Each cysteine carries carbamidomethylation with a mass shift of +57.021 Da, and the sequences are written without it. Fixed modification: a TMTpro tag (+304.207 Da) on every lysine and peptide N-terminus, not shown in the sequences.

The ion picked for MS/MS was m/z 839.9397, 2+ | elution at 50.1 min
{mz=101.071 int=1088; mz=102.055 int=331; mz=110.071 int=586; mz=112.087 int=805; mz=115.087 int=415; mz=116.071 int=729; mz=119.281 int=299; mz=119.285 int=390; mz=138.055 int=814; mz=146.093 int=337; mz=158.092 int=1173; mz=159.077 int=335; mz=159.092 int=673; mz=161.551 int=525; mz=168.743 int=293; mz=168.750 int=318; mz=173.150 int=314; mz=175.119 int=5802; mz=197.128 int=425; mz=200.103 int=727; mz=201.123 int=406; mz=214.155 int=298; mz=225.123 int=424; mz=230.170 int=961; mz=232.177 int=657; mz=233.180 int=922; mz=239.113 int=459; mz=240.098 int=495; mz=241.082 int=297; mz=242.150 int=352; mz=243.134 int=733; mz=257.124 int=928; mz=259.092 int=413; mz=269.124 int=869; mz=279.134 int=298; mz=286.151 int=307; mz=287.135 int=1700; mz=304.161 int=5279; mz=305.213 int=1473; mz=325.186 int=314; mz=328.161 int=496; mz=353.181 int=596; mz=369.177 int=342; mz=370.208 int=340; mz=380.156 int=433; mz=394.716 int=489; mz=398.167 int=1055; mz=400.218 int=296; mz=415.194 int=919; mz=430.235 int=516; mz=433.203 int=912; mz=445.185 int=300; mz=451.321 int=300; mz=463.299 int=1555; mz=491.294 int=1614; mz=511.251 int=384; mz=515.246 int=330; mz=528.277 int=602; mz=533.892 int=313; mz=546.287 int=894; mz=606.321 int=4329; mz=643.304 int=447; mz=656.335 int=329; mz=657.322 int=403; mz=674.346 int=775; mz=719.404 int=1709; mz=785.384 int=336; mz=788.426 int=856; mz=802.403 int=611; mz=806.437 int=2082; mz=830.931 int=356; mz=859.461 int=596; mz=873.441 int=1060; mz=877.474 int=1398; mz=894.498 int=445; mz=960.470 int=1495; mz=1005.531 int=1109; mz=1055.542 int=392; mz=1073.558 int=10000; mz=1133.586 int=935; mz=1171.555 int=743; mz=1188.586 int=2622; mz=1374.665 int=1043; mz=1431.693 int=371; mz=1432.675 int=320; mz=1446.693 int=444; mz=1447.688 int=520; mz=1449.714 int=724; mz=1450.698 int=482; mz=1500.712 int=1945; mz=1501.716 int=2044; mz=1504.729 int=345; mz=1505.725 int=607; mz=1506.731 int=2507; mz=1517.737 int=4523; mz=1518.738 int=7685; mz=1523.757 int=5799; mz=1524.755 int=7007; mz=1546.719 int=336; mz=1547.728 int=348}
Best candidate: WDLSAQQIEER
P(correct): 0.99
Other possibilities: none found
Elemental formula: C67[13C]7H116N18[15N]2O24
Species: Homo sapiens
Measured neutral mass: 1677.865 Da
Peaks accounted for: {"immonium Q": 101.071, "immonium E": 102.055, "immonium R-NH3": 112.087, "y1-NH3+": 158.092, "internal-SA": 159.077, "immonium W": 159.092, "y1+": 175.119, "internal-AQ": 200.103, "internal-LS": 201.123, "internal-QI-CO": 214.155, "internal-IE-H2O": 225.123, "internal-EE-H2O": 241.082, "internal-QI": 242.150, "internal-IE": 243.134, "internal-QQ": 257.124, "internal-EE": 259.092, "y2-H2O+": 286.151, "y2-NH3+": 287.135, "y2+": 304.161, "whole tag": 305.213, "internal-AQQ": 328.161, "internal-QQI": 370.208, "internal-LSAQ": 400.218, "y3-H2O+": 415.194, "y3+": 433.203, "a1+": 463.299, "b1+": 491.294, "y4-H2O+": 528.277, "y4+": 546.287, "b2+": 606.321, "y5-H2O+": 656.335, "y5-NH3+": 657.322, "y5+": 674.346, "b3+": 719.404, "y6-NH3+": 785.384, "b4-H2O+": 788.426, "y6+": 802.403, "b4+": 806.437, "p-H2O++": 830.931, "b5-H2O+": 859.461, "y7+": 873.441, "b5+": 877.474, "y8+": 960.470, "b6+": 1005.531, "y9-H2O+": 1055.542, "y9+": 1073.558, "b7+": 1133.586, "y10-NH3+": 1171.555, "y10+": 1188.586}

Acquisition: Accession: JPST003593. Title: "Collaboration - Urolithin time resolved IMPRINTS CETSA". Taxon: Homo sapiens. Experimental condition: strain: HEK293; material: cells; fraction: 8. Protease used: trypsin. The measurements used Q Exactive as the mass spectrometer and HCD for fragmentation.